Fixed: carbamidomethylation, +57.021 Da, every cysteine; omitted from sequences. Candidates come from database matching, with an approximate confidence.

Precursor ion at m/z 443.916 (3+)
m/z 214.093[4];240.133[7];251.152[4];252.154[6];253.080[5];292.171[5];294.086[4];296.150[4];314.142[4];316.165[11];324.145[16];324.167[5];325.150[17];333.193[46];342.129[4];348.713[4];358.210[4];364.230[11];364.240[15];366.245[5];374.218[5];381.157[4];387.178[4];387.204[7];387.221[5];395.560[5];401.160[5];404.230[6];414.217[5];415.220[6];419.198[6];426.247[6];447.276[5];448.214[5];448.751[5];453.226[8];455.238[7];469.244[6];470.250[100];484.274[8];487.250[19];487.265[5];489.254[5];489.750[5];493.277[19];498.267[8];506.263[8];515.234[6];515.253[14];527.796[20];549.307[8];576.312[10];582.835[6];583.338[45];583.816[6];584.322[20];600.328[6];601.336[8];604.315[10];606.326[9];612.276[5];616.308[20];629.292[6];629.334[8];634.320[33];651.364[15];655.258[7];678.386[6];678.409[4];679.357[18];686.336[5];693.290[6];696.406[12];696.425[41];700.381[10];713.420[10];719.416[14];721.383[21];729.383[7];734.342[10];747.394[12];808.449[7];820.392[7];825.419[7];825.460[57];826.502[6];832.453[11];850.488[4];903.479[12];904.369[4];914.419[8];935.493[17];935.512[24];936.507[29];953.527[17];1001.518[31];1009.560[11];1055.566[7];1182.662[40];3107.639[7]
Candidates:
1. FKTQELIHWK [50%]
2. FKTQEIIHWK [50%]
I/L variants: identical fragment masses.
Labelled peaks for the first candidate:
mz,ion
251.152,internal-IH
292.171,y4²⁺
296.150,internal-HW-CO
316.165,y2-NH3
324.145,internal-HW
333.193,y2
348.713,y5²⁺
358.210,internal-KTQ
404.230,y6-H2O²⁺
453.226,y3-NH3
470.250,y3
484.274,internal-QELI
487.250,internal-KTQE
487.265,b4-H2O
493.277,internal-ELIH
527.796,y8²⁺
582.835,y9-H2O²⁺
583.338,y4
606.326,a5
616.308,b5-H2O
634.320,b5
696.425,y5
729.383,b6-H2O
747.394,b6
808.449,y6-NH3
825.460,y6
935.512,y7-H2O
936.507,y7-NH3
953.527,y7
1182.662,y9

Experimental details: Source species: Adineta vaga. Experimental condition: material: whole animal soluble protein extract. Enzymatic digestion was performed using trypsin. Run on timsTOF Pro.